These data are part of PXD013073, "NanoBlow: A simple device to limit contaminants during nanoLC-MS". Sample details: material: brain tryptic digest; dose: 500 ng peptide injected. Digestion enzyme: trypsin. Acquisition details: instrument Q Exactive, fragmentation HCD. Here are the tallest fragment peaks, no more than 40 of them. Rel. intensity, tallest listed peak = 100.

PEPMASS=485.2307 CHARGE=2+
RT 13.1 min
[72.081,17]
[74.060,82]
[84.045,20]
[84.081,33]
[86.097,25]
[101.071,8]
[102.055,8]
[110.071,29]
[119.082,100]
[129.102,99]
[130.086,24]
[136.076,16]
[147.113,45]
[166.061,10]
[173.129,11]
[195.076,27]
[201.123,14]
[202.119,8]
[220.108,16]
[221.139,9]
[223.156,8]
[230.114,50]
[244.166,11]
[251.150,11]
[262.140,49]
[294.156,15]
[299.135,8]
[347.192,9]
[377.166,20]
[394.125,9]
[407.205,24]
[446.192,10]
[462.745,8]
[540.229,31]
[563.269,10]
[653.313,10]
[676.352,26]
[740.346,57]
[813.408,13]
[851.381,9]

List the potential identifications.
1. TQSIYDDK, probability 99%

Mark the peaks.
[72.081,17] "?"
[74.060,82] "a1"
[84.045,20] "imm(Q-NH3)"
[84.081,33] "imm(K-NH3)"
[86.097,25] "imm(L/I)"
[101.071,8] "imm(Q)"
[102.055,8] "?"
[110.071,29] "?"
[119.082,100] "?"
[129.102,99] "y1-H2O"
[130.086,24] "y1-NH3"
[136.076,16] "imm(Y)"
[147.113,45] "y1"
[166.061,10] "?"
[173.129,11] "int(SI-CO)"
[195.076,27] "?"
[201.123,14] "int(SI)"
[202.119,8] "a2"
[220.108,16] "?"
[221.139,9] "?"
[223.156,8] "?"
[230.114,50] "b2"
[244.166,11] "?"
[251.150,11] "?"
[262.140,49] "y2"
[294.156,15] "?"
[299.135,8] "b3-H2O"
[347.192,9] "?"
[377.166,20] "y3"
[394.125,9] "int(YDD)"
[407.205,24] "?"
[446.192,10] "?"
[462.745,8] "?"
[540.229,31] "y4"
[563.269,10] "?"
[653.313,10] "y5"
[676.352,26] "?"
[740.346,57] "y6"
[813.408,13] "?"
[851.381,9] "y7-NH3"

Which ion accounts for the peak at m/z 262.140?
Identity of m/z 262.140: y2 - the last 2 residues (DK), charge 1+.